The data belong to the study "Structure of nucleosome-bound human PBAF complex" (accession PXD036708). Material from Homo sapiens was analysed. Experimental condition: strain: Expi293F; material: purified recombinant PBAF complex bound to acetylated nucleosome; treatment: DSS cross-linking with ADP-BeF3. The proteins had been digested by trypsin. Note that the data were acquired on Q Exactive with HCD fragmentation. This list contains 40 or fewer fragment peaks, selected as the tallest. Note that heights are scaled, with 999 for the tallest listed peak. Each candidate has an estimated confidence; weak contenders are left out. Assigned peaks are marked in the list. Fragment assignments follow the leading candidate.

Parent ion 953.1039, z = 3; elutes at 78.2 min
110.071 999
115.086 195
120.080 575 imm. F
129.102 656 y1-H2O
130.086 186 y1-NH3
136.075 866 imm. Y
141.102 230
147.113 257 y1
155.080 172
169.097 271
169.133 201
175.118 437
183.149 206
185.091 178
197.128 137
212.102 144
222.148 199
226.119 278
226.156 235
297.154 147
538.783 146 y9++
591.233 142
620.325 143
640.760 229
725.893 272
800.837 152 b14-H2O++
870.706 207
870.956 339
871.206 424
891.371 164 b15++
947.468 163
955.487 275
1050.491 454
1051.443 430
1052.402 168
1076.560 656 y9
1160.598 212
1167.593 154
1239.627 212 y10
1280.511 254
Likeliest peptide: RSC(+57.02)ETSSQDLGFSYYPAENLIEYK (confidence 60%)